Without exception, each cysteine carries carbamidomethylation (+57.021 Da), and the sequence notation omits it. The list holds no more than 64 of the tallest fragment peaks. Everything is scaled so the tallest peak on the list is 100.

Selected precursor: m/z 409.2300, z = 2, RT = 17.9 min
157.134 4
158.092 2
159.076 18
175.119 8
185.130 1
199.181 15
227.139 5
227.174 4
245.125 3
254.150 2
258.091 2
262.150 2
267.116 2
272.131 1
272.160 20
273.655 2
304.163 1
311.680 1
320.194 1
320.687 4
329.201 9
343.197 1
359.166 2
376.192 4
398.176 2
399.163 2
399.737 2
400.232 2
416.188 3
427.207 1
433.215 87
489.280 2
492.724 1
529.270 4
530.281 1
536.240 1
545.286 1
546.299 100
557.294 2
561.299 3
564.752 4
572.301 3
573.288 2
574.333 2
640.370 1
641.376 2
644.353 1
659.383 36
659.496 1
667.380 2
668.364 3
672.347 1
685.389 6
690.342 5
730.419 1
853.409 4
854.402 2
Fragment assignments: {"157.134": "int. AI-CO", "158.092": "y1-NH3+", "159.076": "b2+", "175.119": "y1+", "185.130": "int. AI", "199.181": "int. II-CO", "227.174": "int. II", "245.125": "y2-NH3+", "254.150": "b3-H2O+", "262.150": "y2+", "272.160": "b3+", "273.655": "y5++", "359.166": "y3-NH3+", "376.192": "y3+", "416.188": "y4-NH3+", "433.215": "y4+", "529.270": "y5-NH3+", "546.299": "y5+", "641.376": "y6-H2O+", "659.383": "y6+", "730.419": "y7+"}
Assignment: SAIIGNSR (0.99)
Chemical formula: C33H60N12O12
Matched intensity: 79%
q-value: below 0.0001
Protein match: YjbQ family protein (EYH37_05660, A0A9D0YRE4)
Position in protein: 94-101
Observed mass: 816.445 Da
Stretches of unproven order: none

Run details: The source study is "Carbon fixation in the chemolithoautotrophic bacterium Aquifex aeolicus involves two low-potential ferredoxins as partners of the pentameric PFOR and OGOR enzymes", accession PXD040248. Sample: Aquifex aeolicus. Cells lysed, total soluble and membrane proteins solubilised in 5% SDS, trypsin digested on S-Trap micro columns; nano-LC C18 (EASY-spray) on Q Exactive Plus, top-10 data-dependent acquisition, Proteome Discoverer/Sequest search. The sample: strain: VF5; material: cells; medium: SME mineral medium with H2/CO2 and thiosulfate; time: late exponential phase; extract: soluble fraction. Enzyme: trypsin. Peptides were fragmented with HCD.